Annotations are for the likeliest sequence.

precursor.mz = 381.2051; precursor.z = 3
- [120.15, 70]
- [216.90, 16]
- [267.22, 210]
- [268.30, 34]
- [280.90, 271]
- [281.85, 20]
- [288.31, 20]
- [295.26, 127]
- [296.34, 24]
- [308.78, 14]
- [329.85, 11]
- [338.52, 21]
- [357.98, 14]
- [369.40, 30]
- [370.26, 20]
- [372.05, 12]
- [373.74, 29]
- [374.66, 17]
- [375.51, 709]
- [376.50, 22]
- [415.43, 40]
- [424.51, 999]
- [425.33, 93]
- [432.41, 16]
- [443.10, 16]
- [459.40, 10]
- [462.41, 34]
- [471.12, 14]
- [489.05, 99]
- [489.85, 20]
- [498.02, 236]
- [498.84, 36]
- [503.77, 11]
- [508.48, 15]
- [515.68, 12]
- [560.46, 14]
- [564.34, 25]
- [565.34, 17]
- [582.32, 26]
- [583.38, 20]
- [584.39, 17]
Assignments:
280.90  y5²⁺
338.52  y6²⁺
373.74  y7²⁺
424.51  y8²⁺
498.02  y9²⁺
295.26  b2
582.32  b5
564.34  b5-H2O
267.22  a2
489.05  y9-H2O²⁺ or b9-H2O²⁺
375.51  precursor-H2O³⁺
Assignment: FFTADTGVRK
Est. probability: 99%
Alternatives: none close
PTMs: none
Elemental formula: C52H80N14O15
Monoisotopic mass: 1140.5928 Da
Error: +0.6 ppm
Explained intensity: 80%
Backbone bonds with an ion: 5 of 9
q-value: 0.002
Organism: Mus musculus
Precursor neutral mass: 1140.593 Da

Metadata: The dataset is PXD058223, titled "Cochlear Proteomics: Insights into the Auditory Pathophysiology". The origin of the sample is Mus musculus. Conditions of this sample: strain: BALB/c; material: cochlea. Proteins were subjected to digestion with trypsin. Acquisition: CID on LTQ Orbitrap Velos. The fragment scans are low resolution (about ±0.5 m/z).